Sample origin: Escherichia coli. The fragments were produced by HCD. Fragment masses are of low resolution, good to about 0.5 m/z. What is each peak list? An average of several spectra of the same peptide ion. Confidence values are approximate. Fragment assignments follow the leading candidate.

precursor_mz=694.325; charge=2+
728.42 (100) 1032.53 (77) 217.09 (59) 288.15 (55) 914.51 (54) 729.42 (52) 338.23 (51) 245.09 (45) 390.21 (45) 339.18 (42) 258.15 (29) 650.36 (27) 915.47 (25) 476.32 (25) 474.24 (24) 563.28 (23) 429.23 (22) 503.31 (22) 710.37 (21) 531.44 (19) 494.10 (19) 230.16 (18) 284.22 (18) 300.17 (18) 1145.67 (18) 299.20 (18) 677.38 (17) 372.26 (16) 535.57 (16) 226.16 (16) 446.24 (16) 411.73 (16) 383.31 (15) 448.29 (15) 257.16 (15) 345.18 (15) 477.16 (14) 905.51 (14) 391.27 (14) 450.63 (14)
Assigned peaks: 390.21 [y3] | 503.31 [y4] | 728.42 [y6] | 914.51 [y7] | 217.09 [b2] | 288.15 [b3] | 474.24 [b4] | 372.26 [y3-H2O] | 710.37 [y6-H2O] | 446.24 [a4] | 391.27 [y3 13C] | 729.42 [y6 13C] | 915.47 [y7 13C]
Candidate sequences:
- SEAWWPQLHSF (0.99)
Chemical formula: C67H86N16O17; Backbone bonds with an ion: 6 of 10; Order taken from the database: S1-E2, P6-Q7, H9-F11